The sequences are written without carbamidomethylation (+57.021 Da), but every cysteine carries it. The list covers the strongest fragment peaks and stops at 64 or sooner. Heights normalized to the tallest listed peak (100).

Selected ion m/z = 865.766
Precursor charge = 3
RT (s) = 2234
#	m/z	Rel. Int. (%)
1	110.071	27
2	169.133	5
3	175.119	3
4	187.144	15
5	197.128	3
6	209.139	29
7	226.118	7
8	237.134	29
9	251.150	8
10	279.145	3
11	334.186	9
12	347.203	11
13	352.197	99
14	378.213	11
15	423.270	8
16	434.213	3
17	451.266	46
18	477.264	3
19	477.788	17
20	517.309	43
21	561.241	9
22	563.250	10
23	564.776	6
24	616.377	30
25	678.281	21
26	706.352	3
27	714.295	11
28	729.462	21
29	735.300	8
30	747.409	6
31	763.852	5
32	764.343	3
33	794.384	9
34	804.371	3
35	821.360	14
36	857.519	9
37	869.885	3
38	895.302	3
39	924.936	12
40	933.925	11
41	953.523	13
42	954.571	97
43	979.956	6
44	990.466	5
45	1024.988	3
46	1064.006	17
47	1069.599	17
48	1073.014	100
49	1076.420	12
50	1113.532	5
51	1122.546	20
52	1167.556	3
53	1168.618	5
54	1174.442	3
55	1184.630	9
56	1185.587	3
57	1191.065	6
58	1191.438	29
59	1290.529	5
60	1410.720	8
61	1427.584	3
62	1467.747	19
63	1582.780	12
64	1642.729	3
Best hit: TIHVPAQHEDGPEDDPQLVGITAR
Conf.: confident
Other candidates: none
Modifications: none | Intensity explained: 85% | Bond coverage: 16 of 23 | Organism: Homo sapiens | Residues whose order the peaks leave open: T1-I2, P5-Q7, H8-E9, P12-E13, G20-I21, T22-A23
Matched peaks:
110.071 imm H
175.119 y1
187.144 a2
197.128 b2-H2O
209.139 internal HV-CO
226.118 internal PQ
237.134 internal HV
251.150 internal IH
334.186 b3-H2O
347.203 y3
352.197 b3
423.270 a4
434.213 internal PAQH
451.266 b4
477.788 y9++
517.309 y5
564.776 b10++
616.377 y6
678.281 internal PAQHED
729.462 y7
747.409 b7
763.852 b14++
794.384 y22+++
821.360 b15++
857.519 y8
869.885 b16++
924.936 y17++
933.925 b17++
954.571 y9
979.956 y18-H2O++
990.466 b18++
1064.006 y20-H2O++
1069.599 y10
1073.014 y20++
1113.532 y21-H2O++
1122.546 y21++
1167.556 b11-H2O
1184.630 y11
1191.065 y22++
1410.720 y13
1467.747 y14
1582.780 y15

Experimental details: The sample derives from Homo sapiens. Ions fragmented via HCD.